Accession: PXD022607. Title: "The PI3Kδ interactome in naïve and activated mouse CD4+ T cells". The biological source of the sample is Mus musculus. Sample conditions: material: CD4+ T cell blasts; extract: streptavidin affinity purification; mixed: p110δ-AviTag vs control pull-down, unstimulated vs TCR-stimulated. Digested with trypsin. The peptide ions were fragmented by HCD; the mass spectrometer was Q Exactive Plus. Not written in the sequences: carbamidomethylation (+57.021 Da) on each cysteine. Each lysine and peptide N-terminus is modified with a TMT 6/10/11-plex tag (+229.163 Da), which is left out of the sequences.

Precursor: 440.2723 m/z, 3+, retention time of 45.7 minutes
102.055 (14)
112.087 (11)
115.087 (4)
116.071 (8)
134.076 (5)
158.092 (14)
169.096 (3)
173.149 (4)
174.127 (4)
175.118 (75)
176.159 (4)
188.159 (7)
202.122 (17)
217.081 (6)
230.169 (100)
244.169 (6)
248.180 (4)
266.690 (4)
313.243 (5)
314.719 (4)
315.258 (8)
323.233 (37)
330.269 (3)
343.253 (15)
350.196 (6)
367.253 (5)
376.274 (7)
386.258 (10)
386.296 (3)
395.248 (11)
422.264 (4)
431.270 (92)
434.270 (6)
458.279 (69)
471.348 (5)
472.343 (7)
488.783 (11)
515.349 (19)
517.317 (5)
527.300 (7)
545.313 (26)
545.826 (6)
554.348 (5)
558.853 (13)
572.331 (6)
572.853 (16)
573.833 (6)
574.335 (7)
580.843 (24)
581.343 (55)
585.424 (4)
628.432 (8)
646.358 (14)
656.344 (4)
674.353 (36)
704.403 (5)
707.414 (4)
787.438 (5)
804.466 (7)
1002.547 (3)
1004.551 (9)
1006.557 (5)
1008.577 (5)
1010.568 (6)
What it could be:
* VESEIRK 0.98
Molecular formula: C52[13C]8H105N13[15N]2O17
Theoretical neutral mass: 1317.8022 Da
Precursor error: -5.4 ppm
Share of listed intensity explained: 52%
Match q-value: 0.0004
Organism: Mus musculus
Assigned peaks:
- intact tag, 230.169
- y5^2, 431.270
- b2, 458.279
- y3^2, 323.233
- b4, 674.353
- b3, 545.313
- y2-17, 515.349
- a4, 646.358
- imm. E, 102.055
- imm. R-17, 112.087
- y3-17, 628.432
- y1, 376.274
- b3-18, 527.300
- prec-18^3, 434.270
- b5, 787.438
- a3, 517.317
- y5-18^2, 422.264
- y3-17^2, 314.719
- b4-18, 656.344
- y2^2, 266.690